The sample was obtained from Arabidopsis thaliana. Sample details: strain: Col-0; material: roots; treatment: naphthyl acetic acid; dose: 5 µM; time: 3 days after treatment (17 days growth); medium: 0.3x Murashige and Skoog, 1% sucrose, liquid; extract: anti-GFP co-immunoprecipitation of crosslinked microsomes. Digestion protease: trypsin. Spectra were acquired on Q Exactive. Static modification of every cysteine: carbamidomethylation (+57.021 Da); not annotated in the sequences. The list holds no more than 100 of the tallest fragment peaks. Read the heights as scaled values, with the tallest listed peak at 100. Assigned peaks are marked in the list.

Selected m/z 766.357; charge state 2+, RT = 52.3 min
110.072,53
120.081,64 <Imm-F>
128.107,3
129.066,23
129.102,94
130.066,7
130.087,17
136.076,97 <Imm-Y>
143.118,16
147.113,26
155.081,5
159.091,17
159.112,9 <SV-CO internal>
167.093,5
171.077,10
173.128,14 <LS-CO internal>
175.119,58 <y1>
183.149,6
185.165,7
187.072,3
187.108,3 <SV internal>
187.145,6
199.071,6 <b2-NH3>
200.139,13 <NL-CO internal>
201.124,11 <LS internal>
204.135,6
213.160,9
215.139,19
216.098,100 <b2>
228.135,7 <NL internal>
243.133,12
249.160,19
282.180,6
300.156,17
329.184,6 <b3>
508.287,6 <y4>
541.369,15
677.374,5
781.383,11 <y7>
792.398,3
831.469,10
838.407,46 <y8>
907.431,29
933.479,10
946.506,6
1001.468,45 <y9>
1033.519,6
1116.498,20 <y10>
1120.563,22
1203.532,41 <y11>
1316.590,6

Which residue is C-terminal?
Arginine, i.e. R.

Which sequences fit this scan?
TNLSDYGGSEFSVR
Est. probability: 0.99

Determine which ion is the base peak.
m/z 216.098 = b2; the first 2 residues (TN), charge 1+.